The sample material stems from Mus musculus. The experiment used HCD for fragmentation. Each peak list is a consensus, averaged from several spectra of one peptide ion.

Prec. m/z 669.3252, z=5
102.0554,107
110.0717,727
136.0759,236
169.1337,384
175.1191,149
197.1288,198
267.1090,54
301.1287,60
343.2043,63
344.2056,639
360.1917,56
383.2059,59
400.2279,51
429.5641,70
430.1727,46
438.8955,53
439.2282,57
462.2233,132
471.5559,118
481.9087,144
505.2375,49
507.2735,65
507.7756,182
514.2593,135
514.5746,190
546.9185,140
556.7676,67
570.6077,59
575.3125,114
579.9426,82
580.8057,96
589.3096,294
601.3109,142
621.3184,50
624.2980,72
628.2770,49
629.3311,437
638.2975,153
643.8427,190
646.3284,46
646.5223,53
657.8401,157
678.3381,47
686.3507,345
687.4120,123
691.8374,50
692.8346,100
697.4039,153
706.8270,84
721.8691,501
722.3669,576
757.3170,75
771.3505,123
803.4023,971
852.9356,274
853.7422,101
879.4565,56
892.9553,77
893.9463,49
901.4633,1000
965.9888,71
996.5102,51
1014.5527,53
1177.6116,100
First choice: [iTRAQ4plex]-NSK[iTRAQ4plex]S[Phospho]PTEYHEPVYANPFC[Carbamidomethyl]RPVTPQR (80%); [iTRAQ4plex]-NS[Phospho]K[iTRAQ4plex]SPTEYHEPVYANPFC[Carbamidomethyl]RPVTPQR (15%)
Positional isomers that this scan does not fully resolve.
Fragment ions (first sequence): immonium E 102.0554 | immonium H 110.0717 | immonium Y 136.0759 | internal-PV-CO 169.1337 | y1 175.1191 | internal-PV 197.1288 | internal-HE 267.1090 | internal-YH 301.1287 | b4-H3PO4^2 344.2056 | internal-PVY 360.1917 | y3-NH3 383.2059 | y3 400.2279 | internal-EYH 430.1727 | b9^3 471.5559 | y8^2 507.2735 | b7-H3PO4^2 507.7756 | b10^3 514.5746 | b11^3 546.9185 | b7^2 556.7676 | b12^3 579.9426 | y9^2 580.8057 | b8-H3PO4^2 589.3096 | y15^3 601.3109 | internal-PTEYH 628.2770 | y10^2 629.3311 | b8^2 638.2975 | b9-H3PO4^2 657.8401 | y11^2 686.3507 | b4-H3PO4 687.4120 | y6 697.4039 | b9^2 706.8270 | y12^2 721.8691 | b10-H3PO4^2 722.3669 | internal-PTEYHE 757.3170 | b10^2 771.3505 | y13^2 803.4023 | y14^2 852.9356 | y15-NH3^2 892.9553 | y15^2 901.4633 | y16^2 965.9888 | y8-NH3 996.5102 | b7-H3PO4 1014.5527 | b8-H3PO4 1177.6116